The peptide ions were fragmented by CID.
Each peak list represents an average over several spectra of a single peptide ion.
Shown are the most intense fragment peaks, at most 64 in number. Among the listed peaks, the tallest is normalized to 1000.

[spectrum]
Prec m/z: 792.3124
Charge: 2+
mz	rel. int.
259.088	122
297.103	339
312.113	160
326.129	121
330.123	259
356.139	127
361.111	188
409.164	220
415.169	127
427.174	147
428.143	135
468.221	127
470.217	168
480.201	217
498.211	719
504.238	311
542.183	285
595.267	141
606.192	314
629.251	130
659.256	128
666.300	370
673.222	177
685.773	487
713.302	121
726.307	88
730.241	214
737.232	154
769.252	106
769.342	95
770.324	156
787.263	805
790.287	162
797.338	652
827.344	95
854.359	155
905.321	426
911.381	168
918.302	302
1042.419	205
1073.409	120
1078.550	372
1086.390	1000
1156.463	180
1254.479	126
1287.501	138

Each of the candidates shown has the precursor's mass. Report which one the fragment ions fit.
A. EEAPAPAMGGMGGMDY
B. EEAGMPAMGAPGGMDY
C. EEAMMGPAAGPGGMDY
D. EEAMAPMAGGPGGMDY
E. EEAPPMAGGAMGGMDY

Candidate A.

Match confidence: near certain, 99%
Identified fragments:
259.09: b2
297.10: y2
312.11: b3-H2O
330.12: b3
361.11: internal GGMD
409.16: b4-H2O
427.17: b4
428.14: y3
468.22: internal PAPAM
470.22: a5
480.20: b5-H2O
498.21: b5
542.18: y5
595.27: b6
666.30: b7
673.22: y6
730.24: y7
769.25: y8-H2O
769.34: a8
787.26: y8
797.34: b8
854.36: b9
911.38: b10
918.30: y9
1042.42: b11
1086.39: y11
1156.46: b13
1254.48: y13
1287.50: b14